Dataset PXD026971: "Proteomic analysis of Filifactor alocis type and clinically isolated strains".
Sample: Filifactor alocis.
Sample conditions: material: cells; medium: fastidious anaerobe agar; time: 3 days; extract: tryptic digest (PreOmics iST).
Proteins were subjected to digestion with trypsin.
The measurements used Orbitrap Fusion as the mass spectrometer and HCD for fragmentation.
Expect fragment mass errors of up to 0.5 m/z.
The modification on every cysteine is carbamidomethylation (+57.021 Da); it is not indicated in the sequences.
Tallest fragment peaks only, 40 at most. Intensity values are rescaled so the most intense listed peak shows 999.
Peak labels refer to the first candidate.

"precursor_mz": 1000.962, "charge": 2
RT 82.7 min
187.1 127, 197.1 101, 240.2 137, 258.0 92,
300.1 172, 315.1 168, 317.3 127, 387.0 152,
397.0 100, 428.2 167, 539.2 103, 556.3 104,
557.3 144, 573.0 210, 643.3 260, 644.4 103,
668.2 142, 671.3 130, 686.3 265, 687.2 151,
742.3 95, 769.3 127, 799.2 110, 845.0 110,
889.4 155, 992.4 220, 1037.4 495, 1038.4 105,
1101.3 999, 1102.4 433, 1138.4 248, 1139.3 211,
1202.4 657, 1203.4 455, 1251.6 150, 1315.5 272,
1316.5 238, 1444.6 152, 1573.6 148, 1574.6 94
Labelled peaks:
300.1  b3
428.2  b4
539.2  b5-18 or y4-17
556.3  y4
557.3  b5
643.3  y5
644.4  y5 13C
668.2  b6-18
686.3  b6
687.2  b6 13C
742.3  y6
799.2  b7
889.4  y7
1101.3  y9
1102.4  y9 13C
1202.4  y10
1203.4  y10 13C
1315.5  y11
1316.5  y11 13C
1444.6  y12
1573.6  y13
1574.6  y13 13C
First choice: IGEQEEITPDFVSDM(ox)FK
Probability correct: 0.99
Alternatives: none
Modifications: oxidation on M15; Elemental formula: C88H133N19O32S; Calculated mass: 1999.9085 Da; Share of listed intensity explained: 64%; Bond coverage: 10 of 16; Protein match: Glutamate--tRNA ligase (gltX, D6GU14); Location: 422-438; Species: Filifactor alocis; Measured neutral mass: 1999.909 Da; Residues whose order the peaks leave open: I1-E3, P9-D10, D14-K17